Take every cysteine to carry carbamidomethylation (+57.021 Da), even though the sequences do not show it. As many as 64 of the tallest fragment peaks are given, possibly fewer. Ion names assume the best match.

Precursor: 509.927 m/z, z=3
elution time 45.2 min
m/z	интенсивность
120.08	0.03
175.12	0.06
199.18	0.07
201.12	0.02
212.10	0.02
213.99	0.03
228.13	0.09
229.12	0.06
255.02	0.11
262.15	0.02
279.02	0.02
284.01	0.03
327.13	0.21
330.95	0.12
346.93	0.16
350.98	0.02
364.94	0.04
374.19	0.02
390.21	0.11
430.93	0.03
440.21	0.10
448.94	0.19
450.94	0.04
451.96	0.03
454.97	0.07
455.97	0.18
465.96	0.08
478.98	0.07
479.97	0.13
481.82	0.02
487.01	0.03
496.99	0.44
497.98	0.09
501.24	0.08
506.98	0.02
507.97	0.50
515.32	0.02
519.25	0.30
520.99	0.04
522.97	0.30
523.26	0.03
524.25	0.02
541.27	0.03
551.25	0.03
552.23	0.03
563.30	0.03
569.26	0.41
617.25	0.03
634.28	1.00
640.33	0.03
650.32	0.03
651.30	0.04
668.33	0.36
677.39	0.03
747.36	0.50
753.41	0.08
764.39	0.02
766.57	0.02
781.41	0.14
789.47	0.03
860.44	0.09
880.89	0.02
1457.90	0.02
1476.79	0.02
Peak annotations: 175.12 [y1+ +R], 262.15 [y2+ +S], 390.21 [y3+ +Q], 519.25 [y4+ +E], 634.28 [y5+ +D], 747.36 [y6+ +I], 374.19 [y6++], 860.44 [y7+ +L], 212.10 [b2+ +PN], 327.13 [b3+ +D], 440.21 [b4+ +L], 569.26 [b5+ +E], 668.33 [b6+ +V], 781.41 [b7+ +L], 501.24 [y4-H2O+], 617.25 [y5-NH3+], 551.25 [b5-H2O+], 552.23 [b5-NH3+], 650.32 [b6-H2O+], 651.30 [b6-NH3+], 764.39 [b7-NH3+], 541.27 [a5+], 640.33 [a6+], 753.41 [a7+], 201.12 [internal DL-CO], 229.12 [internal DL]
Ranked matches:
- PNDLEVLIDEQSR 0.99
Mods: none
Share of listed intensity explained: 54%
Bond coverage: 11 of 12
Taxon: Homo sapiens
Order taken from the database: P1-N2

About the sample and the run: The biological material was derived from Homo sapiens. Fragmentation type: HCD.